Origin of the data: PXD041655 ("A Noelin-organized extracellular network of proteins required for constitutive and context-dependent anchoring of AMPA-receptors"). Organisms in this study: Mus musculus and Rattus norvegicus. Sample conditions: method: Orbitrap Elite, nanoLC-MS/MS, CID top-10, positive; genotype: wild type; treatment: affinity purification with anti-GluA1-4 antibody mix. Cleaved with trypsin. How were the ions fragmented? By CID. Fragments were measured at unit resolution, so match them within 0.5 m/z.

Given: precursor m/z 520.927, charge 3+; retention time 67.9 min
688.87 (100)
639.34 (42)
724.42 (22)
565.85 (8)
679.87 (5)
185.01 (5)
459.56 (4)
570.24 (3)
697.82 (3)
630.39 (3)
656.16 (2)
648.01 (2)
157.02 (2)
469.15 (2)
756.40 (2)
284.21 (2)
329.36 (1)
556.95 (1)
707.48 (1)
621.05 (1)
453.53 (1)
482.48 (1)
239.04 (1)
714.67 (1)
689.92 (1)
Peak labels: 570.24: y4 | 565.85: y8²⁺ | 639.34: y9²⁺ +F | 688.87: y10²⁺ +V | 459.56: y10³⁺ | 724.42: y11²⁺ +A | 185.01: b2 +IA | 630.39: y9-H2O²⁺ | 679.87: y10-H2O²⁺
Assignment: IAVFDKMWTYMR
Certainty: high
Modifications: none
Theoretical neutral mass: 1559.7629 Da
Matched intensity: 88%
Backbone bonds with an ion: 5 of 11
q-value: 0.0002
Neutral mass: 1559.759 Da
Residues the ladder does not order: D5-W8, T9-R12